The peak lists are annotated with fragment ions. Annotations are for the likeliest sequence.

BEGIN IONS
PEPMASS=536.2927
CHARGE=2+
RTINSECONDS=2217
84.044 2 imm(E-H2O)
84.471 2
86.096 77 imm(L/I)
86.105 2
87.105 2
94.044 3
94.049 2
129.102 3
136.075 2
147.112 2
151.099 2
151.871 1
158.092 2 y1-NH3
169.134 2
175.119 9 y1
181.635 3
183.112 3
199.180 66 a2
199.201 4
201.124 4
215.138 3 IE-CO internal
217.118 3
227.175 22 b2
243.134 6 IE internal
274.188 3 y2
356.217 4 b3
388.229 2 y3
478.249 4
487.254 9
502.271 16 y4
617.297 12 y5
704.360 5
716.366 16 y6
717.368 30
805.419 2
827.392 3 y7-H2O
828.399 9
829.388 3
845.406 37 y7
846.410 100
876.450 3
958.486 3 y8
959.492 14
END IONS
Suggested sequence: IIEVDNNVR (confidence 0.99)
Mods: none | Elemental formula: C45H78N14O16 | Precursor error: -1.1 ppm | Intensity explained: 57% | Backbone bonds with an ion: 8 of 8 | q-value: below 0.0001 | Precursor neutral mass: 1070.571 Da

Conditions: Species: Arabidopsis thaliana. Experimental condition: genotype: DCS1 overexpression (YFP tag); treatment: immunoprecipitation bait DCS1 (YFP tag). Proteins were digested with trypsin. The measurements used Orbitrap Fusion as the mass spectrometer and HCD for fragmentation.